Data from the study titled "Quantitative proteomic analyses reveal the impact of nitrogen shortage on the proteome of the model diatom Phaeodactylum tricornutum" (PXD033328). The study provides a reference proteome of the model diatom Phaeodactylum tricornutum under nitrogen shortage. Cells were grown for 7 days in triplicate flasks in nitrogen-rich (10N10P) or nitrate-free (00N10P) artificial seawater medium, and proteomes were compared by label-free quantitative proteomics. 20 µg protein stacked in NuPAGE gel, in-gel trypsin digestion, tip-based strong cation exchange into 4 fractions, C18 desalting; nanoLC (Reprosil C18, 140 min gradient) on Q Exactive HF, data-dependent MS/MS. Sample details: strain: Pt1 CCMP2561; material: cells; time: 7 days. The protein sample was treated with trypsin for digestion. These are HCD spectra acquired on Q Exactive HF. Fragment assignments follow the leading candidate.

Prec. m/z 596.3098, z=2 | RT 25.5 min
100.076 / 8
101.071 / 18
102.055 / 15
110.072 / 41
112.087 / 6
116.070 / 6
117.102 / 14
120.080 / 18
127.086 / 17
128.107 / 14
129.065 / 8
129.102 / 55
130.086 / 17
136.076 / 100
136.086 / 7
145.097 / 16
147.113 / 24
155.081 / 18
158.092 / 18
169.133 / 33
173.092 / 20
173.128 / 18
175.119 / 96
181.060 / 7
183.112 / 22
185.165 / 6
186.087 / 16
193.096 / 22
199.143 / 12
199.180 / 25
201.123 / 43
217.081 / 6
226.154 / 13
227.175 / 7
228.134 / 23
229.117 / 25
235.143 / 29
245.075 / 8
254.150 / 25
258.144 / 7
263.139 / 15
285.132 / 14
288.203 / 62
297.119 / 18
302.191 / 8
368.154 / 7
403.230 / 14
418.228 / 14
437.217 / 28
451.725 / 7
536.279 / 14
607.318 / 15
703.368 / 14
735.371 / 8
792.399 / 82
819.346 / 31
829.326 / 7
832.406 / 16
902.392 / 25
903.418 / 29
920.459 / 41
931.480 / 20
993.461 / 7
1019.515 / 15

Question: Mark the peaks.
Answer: y1 +R (175.119), y3 +FD (437.217), y4 +V (536.279), y5 +A (607.318), y6 +Q (735.371), y7 +G (792.399), y8 +Q (920.459), y9 +V (1019.515), b2 +AT (173.092), y1-NH3 (158.092), y8-NH3 (903.418), y8-H2O²⁺ (451.725), b2-H2O (155.081), b3-H2O (254.150), a2 (145.097), imm Q (101.071), imm R-NH3 (112.087), imm F (120.080)

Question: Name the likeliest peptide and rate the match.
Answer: ATVQGQAVFDR
ID confidence: high

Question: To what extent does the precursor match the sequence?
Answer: m/z calculated: 596.3095. Resulting error: +0.6 ppm.

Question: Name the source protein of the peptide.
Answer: LSM12 anticodon-binding domain-containing protein (PTTT1_LOCUS2891, A0A8J9T4W1), residues 1 to 11.

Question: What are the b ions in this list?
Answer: b2.

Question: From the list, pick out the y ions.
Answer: y1, y3, y4, y5, y6, y7, y8 and y9.